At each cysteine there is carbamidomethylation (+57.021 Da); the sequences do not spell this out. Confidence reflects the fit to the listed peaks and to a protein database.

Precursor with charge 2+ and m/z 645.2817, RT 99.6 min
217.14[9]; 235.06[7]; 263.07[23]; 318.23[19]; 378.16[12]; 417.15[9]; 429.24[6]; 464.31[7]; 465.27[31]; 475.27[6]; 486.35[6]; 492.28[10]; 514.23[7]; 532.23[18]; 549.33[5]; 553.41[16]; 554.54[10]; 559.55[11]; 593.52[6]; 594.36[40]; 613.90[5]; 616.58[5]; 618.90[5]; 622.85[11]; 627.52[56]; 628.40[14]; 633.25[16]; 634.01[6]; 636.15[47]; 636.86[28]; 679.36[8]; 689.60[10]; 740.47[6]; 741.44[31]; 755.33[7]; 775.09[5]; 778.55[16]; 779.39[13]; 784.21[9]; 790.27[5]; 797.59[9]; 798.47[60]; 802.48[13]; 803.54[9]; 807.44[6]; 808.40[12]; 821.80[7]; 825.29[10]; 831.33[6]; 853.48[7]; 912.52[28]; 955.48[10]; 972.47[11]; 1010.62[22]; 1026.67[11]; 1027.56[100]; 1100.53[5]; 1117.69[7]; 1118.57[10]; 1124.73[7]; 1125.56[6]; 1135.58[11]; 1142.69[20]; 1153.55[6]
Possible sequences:
1) FDDNGFEFYK(+8) (prob. 99%)
Mods: a heavy SILAC label on K10
Formula: C55[13C]6H76N10[15N]2O19
Calculated mass: 1288.5492 Da
Error: -0.2 ppm
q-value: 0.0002
Precursor neutral mass: 1288.549 Da
Peak assignments: a2 (235.06); b2 (263.07); y2 (318.23); b3 (378.16); a4 (464.31); y3 (465.27); b4-NH3 (475.27); b4 (492.28); y8++ (514.23); b5-NH3 (532.23); b5 (549.33); y4 (594.36); parent-H2O++ (636.15); b6-NH3 (679.36); y5 (741.44); y6 (798.47); b7-H2O (807.44); b7-NH3 (808.40); b7 (825.29); y7 (912.52); b8-NH3 (955.48); b8 (972.47); y8 (1027.56); b9 (1135.58); y9 (1142.69)

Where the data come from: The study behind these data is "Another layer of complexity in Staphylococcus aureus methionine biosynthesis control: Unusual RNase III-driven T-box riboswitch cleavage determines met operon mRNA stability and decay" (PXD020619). Derived from Staphylococcus aureus subsp. aureus str. Newman. The sample was digested using trypsin. Fragmentation technique: CID. MS2 resolution: low (0.5 m/z tolerance).